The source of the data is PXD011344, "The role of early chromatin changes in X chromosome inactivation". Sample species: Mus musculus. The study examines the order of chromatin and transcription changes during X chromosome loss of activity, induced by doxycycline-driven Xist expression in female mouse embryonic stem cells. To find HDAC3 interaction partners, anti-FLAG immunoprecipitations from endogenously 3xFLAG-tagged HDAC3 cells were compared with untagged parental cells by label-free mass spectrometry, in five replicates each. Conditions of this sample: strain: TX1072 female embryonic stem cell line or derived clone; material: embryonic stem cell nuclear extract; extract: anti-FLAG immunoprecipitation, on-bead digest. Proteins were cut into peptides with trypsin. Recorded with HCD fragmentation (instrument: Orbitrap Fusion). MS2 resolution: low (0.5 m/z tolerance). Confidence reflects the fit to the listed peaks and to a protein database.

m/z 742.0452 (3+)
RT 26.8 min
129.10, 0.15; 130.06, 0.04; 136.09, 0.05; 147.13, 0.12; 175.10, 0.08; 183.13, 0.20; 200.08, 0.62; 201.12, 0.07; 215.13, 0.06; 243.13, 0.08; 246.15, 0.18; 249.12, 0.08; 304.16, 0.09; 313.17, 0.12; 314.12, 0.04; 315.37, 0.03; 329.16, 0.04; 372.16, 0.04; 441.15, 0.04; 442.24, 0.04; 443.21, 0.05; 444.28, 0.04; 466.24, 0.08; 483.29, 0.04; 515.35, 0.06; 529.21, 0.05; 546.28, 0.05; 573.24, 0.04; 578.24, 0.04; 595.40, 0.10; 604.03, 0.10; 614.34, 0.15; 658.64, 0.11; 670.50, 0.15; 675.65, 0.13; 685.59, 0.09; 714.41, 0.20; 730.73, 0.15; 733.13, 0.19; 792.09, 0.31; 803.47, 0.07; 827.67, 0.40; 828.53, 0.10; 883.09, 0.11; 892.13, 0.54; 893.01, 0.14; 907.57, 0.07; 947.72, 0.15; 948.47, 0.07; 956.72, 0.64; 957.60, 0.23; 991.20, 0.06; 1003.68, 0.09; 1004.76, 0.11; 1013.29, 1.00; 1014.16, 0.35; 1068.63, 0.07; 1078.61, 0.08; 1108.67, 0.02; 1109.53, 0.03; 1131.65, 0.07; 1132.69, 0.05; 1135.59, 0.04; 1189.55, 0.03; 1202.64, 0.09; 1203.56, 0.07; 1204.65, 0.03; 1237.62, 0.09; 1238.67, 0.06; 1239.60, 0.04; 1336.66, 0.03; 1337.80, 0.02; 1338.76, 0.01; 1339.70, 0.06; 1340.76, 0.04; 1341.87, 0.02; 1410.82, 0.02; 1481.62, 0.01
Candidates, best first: {"AQLEEATAAHAQTVKELEER": "99%"}
Calculated mass: 2223.1131 Da
Matched intensity: 57%
Backbone bonds with an ion: 15 of 19
Protein match: Rootletin (Crocc, Q8CJ40)
Location: 1123-1142
Taxon: Mus musculus
Measured neutral mass: 2223.114 Da
Stretches of unproven order: A1-Q2, T13-V14, K15-E16, L17-E18
Peaks accounted for: 175.10 [y1], 183.13 [b2-NH3], 200.08 [b2], 304.16 [y2], 313.17 [b3], 529.21 [y4-NH3], 546.28 [y4], 595.40 [y16 3+], 614.34 [a6], 670.50 [y11 2+], 675.65 [y18 3+ or y5], 792.09 [y14 2+], 803.47 [y6], 827.67 [y15 2+], 883.09 [y16-H2O 2+], 892.13 [y16 2+], 947.72 [y17-H2O 2+], 956.72 [y17 2+], 1003.68 [y8], 1013.29 [y18 2+], 1131.65 [y9], 1132.69 [y9 isotope], 1202.64 [y10], 1339.70 [y11], 1340.76 [y11 isotope], 1410.82 [y12], 1481.62 [y13]